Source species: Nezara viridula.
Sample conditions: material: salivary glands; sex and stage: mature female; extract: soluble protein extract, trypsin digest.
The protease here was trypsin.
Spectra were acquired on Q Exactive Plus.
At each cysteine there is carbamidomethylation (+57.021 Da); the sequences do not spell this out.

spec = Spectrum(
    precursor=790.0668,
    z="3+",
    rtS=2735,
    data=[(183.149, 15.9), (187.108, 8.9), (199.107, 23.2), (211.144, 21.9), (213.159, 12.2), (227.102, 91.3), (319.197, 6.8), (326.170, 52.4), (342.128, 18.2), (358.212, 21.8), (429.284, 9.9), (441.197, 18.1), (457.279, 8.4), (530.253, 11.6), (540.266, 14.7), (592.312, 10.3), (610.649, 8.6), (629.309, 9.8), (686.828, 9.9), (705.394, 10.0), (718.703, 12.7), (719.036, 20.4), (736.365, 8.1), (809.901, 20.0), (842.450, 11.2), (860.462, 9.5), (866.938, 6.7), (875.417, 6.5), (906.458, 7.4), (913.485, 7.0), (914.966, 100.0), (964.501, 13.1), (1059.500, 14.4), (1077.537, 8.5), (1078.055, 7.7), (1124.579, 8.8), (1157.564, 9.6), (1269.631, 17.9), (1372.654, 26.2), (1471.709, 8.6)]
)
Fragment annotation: 319.197 (y3 +TAK), 592.312 (y5 +CL), 705.394 (y6 +L), 842.450 (y7 +H), 913.485 (y8 +A), 1157.564 (y10 +DE), 1372.654 (y12 +SQ), 686.828 (y12^2+), 1471.709 (y13 +V), 736.365 (y13^2+), 809.901 (y14^2+ +F), 914.966 (y16^2+ +PL), 964.501 (y17^2+ +V), 1077.537 (y19^2+ +PE), 718.703 (y19^3+), 441.197 (b4), 540.266 (b5 +V), 906.458 (y16-NH3^2+), 187.108 (a2), 183.149 (int(PL-CO)), 199.107 (int(PE-CO)), 211.144 (int(PL)), 227.102 (int(PE)), 326.170 (int(PEV)), 342.128 (int(DPE)), 358.212 (int(PLF)), 457.279 (int(VPLF)), 719.036 (y19^3+ iso1)
Assignment: VDPEVPLFVSQDEAHLCLTAK
Match confidence: 0.99
Modifications: only the fixed ones
Chemical formula: C105H166N26O34S
Calculated mass: 2367.1780 Da
Intensity explained: 83%
Protein: Family 31 glucosidase KIAA1161 (NEZAVI_LOCUS15008, A0A9P0HS96)
Neutral mass: 2367.179 Da
Order taken from the database: V1-D2, P3-E4, P6-L7, S10-Q11, D12-E13, C17-L18, T19-K21